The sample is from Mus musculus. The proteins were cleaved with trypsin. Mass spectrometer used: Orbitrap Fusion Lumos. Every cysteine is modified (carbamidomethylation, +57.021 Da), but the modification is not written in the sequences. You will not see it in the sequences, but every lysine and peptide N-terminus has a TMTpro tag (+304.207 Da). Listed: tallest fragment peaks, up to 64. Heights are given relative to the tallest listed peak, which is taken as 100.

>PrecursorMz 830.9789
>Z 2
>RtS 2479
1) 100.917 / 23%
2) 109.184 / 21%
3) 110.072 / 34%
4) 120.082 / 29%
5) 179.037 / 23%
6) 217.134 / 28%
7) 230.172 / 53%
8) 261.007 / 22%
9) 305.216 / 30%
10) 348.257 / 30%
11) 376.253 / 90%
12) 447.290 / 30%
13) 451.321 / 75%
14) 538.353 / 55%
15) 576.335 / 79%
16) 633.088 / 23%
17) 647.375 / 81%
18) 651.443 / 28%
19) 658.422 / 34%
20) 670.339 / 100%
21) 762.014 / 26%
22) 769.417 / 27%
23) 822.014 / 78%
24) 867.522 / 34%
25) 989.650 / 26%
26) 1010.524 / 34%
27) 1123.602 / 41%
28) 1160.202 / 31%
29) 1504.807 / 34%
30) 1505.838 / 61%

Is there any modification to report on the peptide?
None to report.

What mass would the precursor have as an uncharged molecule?
1659.943 Da, obtained as 2 × (m/z − 1.00728).

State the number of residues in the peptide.
Length: 10 residues.

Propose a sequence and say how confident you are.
{"AAEAFSELSK": 0.99}

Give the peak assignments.
120.082 -> F immonium | 305.216 -> cleaved tag | 348.257 -> a1 | 376.253 -> b1 | 447.290 -> b2 | 451.321 -> y1 | 538.353 -> y2 | 576.335 -> b3 | 647.375 -> b4 | 651.443 -> y3 | 867.522 -> y5 | 1010.524 -> b7 | 1123.602 -> b8

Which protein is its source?
Epidermal growth factor receptor kinase substrate 8 (Eps8, Q08509), residues 290 to 299.

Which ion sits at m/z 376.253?
Ion b1 is the peak at m/z 376.253: the first residue (A), charge 1+.

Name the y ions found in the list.
y1, y2, y3 and y5.

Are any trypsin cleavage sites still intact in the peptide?
There are none.